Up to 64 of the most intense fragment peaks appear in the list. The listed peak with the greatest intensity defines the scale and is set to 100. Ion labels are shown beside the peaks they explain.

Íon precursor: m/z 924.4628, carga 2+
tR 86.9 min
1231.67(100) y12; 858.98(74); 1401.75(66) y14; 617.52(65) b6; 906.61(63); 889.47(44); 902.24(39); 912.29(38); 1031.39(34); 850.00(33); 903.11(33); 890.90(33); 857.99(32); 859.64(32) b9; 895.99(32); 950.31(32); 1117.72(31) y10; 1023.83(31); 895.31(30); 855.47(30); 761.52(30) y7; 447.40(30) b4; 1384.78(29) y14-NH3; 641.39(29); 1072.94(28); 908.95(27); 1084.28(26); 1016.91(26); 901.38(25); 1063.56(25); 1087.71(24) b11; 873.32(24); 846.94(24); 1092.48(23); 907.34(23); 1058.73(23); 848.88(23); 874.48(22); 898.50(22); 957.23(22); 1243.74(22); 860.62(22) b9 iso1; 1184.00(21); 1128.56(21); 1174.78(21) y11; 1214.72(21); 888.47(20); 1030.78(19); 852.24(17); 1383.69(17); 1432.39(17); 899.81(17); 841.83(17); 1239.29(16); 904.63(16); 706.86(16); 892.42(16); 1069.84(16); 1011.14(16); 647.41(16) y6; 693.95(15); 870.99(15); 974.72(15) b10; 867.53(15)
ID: FSLVGIGGQDLNDGNQTL
ID confidence: 80%
Precursor neutral mass: 1846.911 Da

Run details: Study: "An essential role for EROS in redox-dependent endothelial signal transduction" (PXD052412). Sample origin: Homo sapiens. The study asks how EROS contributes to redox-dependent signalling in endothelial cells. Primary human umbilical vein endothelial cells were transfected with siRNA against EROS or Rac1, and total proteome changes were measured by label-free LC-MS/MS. Sample conditions: strain: HUVEC; material: cells. The peptides come from proteins digested with trypsin. Fragmentation was carried out by CID, with LTQ Orbitrap Elite as the instrument. The fragment scans are low resolution (about ±0.5 m/z).